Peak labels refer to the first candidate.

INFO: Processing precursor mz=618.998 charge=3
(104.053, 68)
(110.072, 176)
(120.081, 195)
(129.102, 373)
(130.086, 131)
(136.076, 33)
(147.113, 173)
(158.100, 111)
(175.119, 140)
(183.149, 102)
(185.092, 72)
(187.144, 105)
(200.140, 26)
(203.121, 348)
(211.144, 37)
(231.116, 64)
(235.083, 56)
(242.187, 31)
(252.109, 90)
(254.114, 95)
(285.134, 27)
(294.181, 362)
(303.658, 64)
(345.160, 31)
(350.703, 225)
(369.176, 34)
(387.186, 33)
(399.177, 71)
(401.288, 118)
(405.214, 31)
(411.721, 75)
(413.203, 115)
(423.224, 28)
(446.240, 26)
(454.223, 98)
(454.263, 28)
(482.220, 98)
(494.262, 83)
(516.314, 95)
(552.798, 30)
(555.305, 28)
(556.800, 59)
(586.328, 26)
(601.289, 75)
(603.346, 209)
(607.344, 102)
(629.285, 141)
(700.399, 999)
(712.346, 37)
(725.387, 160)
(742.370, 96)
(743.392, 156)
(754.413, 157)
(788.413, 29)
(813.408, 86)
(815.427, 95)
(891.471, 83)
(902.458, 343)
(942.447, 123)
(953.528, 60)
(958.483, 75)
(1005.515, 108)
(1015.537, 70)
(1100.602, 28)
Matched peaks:
ion	m/z
y6	700.399
y8	902.458
y6²⁺	350.703
y5	603.346
b7-H2O	725.387
b7	743.392
y1	175.119
y3	401.288
int(PLSD)	413.203
y4	516.314
y7	815.427
b8-H2O²⁺	411.721
y9	1015.537
b9	953.528
y10²⁺	556.800
int(PSSP)	369.176
b2	242.187
b4-H2O	454.263
Proposed peptide: IKTEPSSPLSDPSDIIR - 99%
Mods: none
Formula: C80H135N21O29
Intensity explained: 40%
Protein match: Zinc finger and BTB domain-containing protein 21 (ZBTB21, Q9ULJ3)
Protein's organism: Homo sapiens
Measured neutral mass: 1853.972 Da
Residues whose order the peaks leave open: I1-K2, T3-S7

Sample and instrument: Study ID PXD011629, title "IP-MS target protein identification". Digestion: trypsin. The technique used to fragment the peptides was HCD.